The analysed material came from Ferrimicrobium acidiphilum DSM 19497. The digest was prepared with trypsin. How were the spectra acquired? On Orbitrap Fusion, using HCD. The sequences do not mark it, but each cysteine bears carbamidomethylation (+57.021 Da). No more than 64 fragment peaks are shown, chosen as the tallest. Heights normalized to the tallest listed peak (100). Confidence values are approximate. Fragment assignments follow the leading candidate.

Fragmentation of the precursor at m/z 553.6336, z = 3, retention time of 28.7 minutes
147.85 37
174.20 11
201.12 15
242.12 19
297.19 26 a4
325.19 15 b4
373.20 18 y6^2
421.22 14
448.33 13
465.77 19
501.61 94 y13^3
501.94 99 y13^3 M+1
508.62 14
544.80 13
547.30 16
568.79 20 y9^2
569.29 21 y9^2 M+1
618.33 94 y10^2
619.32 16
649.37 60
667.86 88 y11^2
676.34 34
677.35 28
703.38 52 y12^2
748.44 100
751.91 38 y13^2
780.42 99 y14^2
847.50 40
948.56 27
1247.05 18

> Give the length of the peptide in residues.
Residue count: 15.

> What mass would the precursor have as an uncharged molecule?
The expression (m/z − 1.00728) × 3 evaluates to 1657.879 Da.

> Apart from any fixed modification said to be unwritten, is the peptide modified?
No modification to report.

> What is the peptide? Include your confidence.
  VGPAVVYLDDREVAR - very high, 99%